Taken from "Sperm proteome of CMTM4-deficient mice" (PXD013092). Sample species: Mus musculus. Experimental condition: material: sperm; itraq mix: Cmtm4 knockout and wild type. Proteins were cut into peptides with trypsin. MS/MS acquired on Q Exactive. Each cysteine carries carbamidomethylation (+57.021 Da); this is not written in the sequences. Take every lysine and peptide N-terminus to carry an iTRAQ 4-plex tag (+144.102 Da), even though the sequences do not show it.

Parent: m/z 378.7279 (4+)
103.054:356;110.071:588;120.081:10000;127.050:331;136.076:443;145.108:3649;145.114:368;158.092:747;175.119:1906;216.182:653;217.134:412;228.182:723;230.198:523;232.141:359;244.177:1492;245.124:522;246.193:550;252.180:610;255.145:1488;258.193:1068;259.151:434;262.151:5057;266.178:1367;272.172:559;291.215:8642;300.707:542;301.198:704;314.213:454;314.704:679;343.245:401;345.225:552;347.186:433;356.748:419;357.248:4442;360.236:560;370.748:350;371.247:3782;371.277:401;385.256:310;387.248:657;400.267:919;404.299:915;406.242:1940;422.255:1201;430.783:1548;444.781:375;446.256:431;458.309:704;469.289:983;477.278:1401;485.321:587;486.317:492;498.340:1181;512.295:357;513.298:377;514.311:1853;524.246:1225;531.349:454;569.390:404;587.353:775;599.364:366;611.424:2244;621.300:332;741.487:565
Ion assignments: y1 = 291.215, y2 = 406.242, y3 = 477.278, b1 = 259.151, b2 = 531.349, b2^2+ = 266.178, b3^2+ = 314.704, b4 = 741.487, b4^2+ = 371.247, b5^2+ = 444.781, immonium F = 120.081, cleaved tag = 145.108
Hits:
#1 NKPLFFADK [firm]
Theoretical neutral mass: 1510.8873 Da
Share of listed intensity explained: 42%
Backbone bonds with an ion: 8 of 8
Protein's organism: Mus musculus
Residues the ladder does not order: none